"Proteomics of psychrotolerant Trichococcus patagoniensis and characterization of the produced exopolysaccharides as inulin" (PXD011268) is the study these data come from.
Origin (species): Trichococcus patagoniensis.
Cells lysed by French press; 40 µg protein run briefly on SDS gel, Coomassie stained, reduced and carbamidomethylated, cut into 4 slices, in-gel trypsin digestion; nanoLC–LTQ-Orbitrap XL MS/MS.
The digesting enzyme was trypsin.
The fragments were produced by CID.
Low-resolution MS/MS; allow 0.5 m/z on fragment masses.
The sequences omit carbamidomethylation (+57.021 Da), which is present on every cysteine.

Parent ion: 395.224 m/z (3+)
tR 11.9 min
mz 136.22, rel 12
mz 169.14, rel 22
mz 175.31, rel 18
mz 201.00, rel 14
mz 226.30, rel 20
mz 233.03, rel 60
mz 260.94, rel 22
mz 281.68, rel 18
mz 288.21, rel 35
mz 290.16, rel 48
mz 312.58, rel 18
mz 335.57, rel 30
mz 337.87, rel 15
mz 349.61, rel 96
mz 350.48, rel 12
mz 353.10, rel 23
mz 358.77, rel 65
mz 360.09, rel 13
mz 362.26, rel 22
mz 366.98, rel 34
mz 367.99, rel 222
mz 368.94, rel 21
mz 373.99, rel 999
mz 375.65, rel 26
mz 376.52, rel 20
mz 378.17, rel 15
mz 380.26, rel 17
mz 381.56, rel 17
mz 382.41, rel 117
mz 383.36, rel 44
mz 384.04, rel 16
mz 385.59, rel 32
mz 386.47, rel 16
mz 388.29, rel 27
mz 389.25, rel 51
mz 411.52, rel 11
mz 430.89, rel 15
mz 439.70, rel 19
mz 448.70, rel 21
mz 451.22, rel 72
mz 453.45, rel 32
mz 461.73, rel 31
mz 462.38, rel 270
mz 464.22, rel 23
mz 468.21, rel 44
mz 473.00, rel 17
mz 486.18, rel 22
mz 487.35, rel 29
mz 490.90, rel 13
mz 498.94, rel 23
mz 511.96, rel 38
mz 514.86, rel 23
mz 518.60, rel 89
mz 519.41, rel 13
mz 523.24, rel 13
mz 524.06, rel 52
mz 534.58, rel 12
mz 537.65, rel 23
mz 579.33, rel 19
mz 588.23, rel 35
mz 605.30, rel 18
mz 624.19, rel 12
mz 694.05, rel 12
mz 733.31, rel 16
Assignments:
| m/z | ion |
|---|---|
| 288.21 | y2 |
| 290.16 | y4++ |
| 362.26 | b3 |
| 448.70 | b7++ |
| 451.22 | y3 |
| 462.38 | y7++ |
| 518.60 | y8++ |
Proposed sequence: M(+15.99)ITKDKYLR (99%)
Mods: oxidation on M1; Chemical formula: C52H90N14O15S; Monoisotopic mass: 1182.6431 Da; Explained intensity: 17%; Cleavages seen: 6 of 8; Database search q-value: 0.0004; Protein's organism: Trichococcus patagoniensis; Residues whose order the peaks leave open: K4-D5, L8-R9